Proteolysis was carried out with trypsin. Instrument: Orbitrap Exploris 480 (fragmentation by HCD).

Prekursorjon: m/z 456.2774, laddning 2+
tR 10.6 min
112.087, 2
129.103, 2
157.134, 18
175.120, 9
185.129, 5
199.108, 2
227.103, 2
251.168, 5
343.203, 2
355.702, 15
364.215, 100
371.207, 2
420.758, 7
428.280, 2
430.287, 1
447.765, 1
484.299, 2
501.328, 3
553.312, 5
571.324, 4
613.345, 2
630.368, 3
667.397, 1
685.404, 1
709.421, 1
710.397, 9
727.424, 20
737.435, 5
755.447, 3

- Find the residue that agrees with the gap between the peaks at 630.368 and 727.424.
  Here the gap is 97.056, a match for proline (P) with its residue mass of 97.053.

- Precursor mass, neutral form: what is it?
  Take the m/z, subtract 1.00728, multiply what remains by 2, and you get 910.540 Da.

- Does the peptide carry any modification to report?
  Negative.

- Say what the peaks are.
  175.12 y1+ | 430.29 y3+ | 501.33 y4+ | 251.17 y4++ | 630.37 y5+ | 727.42 y6+ | 364.22 y6++ | 420.76 y7++ | 185.13 b2+ | 737.44 b7+ | 484.30 y4-NH3+ | 613.35 y5-NH3+ | 710.40 y6-NH3+ | 355.70 y6-NH3++ | 157.13 a2+ | 447.77 precursor-NH3++ | 199.11 PE-CO internal | 227.10 PE internal | 553.31 PEAVR internal | 112.09 immonium R-NH3

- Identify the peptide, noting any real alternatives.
  1) ALPEAVRR [99%]

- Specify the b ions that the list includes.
  b2 and b7.

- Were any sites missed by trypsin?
  1 skipped, after R7.

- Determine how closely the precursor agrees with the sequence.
  The calculated m/z equals 456.2747; accordingly, the error equals +5.9 ppm.